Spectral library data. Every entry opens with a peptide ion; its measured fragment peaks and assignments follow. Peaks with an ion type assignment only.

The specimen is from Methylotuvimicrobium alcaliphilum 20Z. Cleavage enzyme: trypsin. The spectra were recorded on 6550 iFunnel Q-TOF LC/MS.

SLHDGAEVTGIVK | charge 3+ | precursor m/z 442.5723
72.080 | 100 (imm(V)); 74.060 | 12 (y1++); 86.096 | 35 (imm(L/I)); 102.055 | 17 (imm(E)); 147.112 | 15 (y1+); 201.123 | 10 (b2+); 246.181 | 7 (y2+); 259.172 | 17 (y5++)
272.160 | 12 (TGI internal); 308.707 | 8 (y6++); 355.663 | 11 (b7++); 416.286 | 29 (y4+); 436.573 | 8 (precursor-H2O+++); 517.334 | 65 (y5+); 581.269 | 18 (b6+); 616.399 | 25 (y6+)
710.309 | 52 (b7+); 809.377 | 10 (b8+)
Conf.: 99%

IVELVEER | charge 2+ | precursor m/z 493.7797
72.080 | 26 (imm(V)); 86.096 | 99 (imm(L/I)); 185.165 | 100 (a2+); 201.123 | 75 (VE-CO internal); 213.160 | 97 (b2+); 229.118 | 15 (VE internal); 243.132 | 8 (EL internal); 314.207 | 55 (a3+)
342.200 | 11 (b3+); 433.201 | 10 (y3+); 437.233 | 7 (y7++); 455.287 | 12 (b4+); 532.273 | 17 (y4+); 645.356 | 11 (y5+); 774.398 | 74 (y6+); 873.465 | 7 (y7+)
Conf.: 99%